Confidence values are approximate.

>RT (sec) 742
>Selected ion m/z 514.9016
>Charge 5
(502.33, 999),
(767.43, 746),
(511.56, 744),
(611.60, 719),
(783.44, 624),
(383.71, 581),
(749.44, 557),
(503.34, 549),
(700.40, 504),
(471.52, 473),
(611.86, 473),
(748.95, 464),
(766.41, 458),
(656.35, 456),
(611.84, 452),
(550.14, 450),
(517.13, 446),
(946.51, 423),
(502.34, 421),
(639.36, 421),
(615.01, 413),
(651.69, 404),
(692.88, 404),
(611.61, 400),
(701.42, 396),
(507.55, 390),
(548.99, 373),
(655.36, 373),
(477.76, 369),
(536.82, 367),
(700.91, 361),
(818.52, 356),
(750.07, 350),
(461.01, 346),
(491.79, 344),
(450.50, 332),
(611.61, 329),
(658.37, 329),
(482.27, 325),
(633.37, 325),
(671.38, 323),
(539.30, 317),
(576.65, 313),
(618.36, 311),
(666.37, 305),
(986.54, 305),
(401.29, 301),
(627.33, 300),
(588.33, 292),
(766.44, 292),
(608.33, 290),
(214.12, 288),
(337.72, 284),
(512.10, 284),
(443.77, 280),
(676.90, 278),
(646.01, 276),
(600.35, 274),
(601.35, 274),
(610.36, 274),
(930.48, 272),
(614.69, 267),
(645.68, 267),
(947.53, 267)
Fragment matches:
y3 +LLR: 401.29
y4 +T: 502.34
y12 2+: 700.40
y13 2+ +P: 748.95
y16 3+ +QYK: 639.36
b7: 783.44
b8 +Y: 946.51
b15 3+: 600.35
b7-NH3: 766.41
b7-NH3 2+: 383.71
b12-H2O 2+: 676.90
Interpretation: KLRAADQYKPKAKYHGNVTLLR (0.90)
Mods: none
Molecular formula: C116H192N36O30
Calculated mass: 2569.4605 Da
Precursor mass error: +4.3 ppm
Explained intensity: 19%
Bond coverage: 8 of 21
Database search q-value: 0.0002
Organism: Mus musculus
Residues the ladder does not order: K1-D6, K11-H15, G16-V18, L20-R22

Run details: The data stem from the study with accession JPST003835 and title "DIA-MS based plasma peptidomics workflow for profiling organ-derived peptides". Taxonomy: Mus musculus. The study builds a DIA-MS peptidomics workflow for mouse plasma, using organ-derived peptides to make empirical spectral libraries. Peptide extracts from plasma and eleven organs were acquired by DDA and DIA, used to build libraries, and then applied to plasma DIA data. Sample conditions: material: liver; extract: endogenous peptide extract. These are peptides measured without any protease digest. Source instrument: timsTOF HT.